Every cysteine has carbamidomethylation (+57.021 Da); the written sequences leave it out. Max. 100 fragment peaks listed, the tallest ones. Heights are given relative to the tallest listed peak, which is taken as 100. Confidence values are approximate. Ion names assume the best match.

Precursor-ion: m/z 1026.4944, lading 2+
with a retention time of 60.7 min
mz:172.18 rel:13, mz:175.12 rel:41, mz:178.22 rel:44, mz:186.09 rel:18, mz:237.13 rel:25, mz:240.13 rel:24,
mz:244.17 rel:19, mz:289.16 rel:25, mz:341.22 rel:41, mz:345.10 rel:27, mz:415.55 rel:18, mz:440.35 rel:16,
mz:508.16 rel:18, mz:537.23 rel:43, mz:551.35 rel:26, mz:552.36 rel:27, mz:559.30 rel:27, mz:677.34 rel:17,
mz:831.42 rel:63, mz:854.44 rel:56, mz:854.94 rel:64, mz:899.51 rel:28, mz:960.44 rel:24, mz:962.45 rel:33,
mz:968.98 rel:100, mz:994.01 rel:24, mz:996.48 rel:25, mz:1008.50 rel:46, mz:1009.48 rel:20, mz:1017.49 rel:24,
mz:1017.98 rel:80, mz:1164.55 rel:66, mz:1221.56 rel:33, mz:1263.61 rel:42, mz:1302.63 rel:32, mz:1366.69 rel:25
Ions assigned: y1 at 175.12, b3 at 345.10, b4 at 508.16, y7 at 831.42, y14 2+ at 854.44, y14 2+ 13C at 854.94, y16 2+ at 968.98, parent-H2O 2+ at 1017.49, parent-NH3 2+ at 1017.98, y10-NH3 at 1164.55, b10 at 1221.56
Potential peptides:
- DNDYLLHGHRPPMPSFR (very likely)
Elemental formula: C91H134N28O25S
Calculated monoisotopic mass: 2050.9796 Da
Matched intensity: 46%
Bond coverage: 5 of 16
From protein: Adiponectin receptor protein 1 (ADIPOR1, Q96A54)
Position in protein: 106-122
Taxon: Homo sapiens
Precursor neutral mass: 2050.974 Da

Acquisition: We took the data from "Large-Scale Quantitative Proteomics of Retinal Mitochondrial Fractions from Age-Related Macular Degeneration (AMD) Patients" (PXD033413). Sample origin: Homo sapiens. Experimental condition: material: retinal pigment epithelium, organelle-enriched fraction; clinical group: early AMD (Minnesota Grading System stage 2). Cleavage enzyme: trypsin. Measured on Orbitrap Fusion Lumos.